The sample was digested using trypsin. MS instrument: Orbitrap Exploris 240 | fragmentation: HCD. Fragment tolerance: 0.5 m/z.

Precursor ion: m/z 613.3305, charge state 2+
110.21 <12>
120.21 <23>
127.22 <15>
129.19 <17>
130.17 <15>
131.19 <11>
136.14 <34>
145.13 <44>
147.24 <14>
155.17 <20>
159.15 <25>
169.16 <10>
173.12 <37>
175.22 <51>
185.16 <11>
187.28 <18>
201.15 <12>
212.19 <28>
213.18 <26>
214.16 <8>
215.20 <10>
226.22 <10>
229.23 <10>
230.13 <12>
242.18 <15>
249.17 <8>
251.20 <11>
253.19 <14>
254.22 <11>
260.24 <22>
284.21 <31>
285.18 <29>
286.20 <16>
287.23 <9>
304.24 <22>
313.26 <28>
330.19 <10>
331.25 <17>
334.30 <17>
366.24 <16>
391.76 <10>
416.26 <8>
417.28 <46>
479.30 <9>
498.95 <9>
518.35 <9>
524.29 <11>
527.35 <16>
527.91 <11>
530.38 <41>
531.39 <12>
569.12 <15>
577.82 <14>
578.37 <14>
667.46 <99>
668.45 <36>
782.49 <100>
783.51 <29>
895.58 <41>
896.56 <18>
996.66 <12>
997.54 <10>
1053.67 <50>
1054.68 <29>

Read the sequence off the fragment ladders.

The precursor at m/z 613.3305 with charge 2+ has a neutral mass of 1224.646 Da.

y ladder, starting at 19.018 for water plus a proton, read from the C-terminus:
y1 175.22: +156.20 = R
y2 304.24: +129.02 = E
y3 417.28: +113.04 = L/I
y4 530.38: +113.10 = L/I
y5 667.46: +137.08 = H
y6 782.49: +115.03 = D
y7 895.58: +113.09 = L/I
y8 996.66: +101.08 = T
y9 1053.67: +57.01 = G
From the final y ion to the whole peptide (MH+): 171.98 = possibly A + T, or D + G (order not shown)

Take a proton (1.007) as the start and read the b series from the N-terminus:
b2 173.12: +172.11 = possibly A + T, or D + G (order not shown)
b3 230.13: +57.01 = G
b4 331.25: +101.12 = T

Partial sequence: (172.11 Da)GTLDHLLER. Each L may be isoleucine.

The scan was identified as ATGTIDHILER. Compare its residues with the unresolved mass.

172.11 = AT (calculated 172.085)
Whole peptide: calculated 1224.646 Da, measured 1224.646.

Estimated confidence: very strong
Assigned peaks: H immonium = 110.21; a_2 = 145.13; b_2-H2O = 155.17; b_2 = 173.12; y_1 = 175.22; b_3-H2O = 212.19; b_3 = 230.13; y_2 = 304.24; b_4-H2O = 313.26; b_4 = 331.25; y_5(2+) = 334.30; y_6(2+) = 391.76; y_3 = 417.28; y_8(2+) = 498.95; y_9(2+) = 527.35; y_4 = 530.38; y_4+i = 531.39; y_5 = 667.46; y_5+i = 668.45; y_6 = 782.49; y_6+i = 783.51; y_7 = 895.58; y_7+i = 896.56; y_8 = 996.66; y_8+i = 997.54; y_9 = 1053.67; y_9+i = 1054.68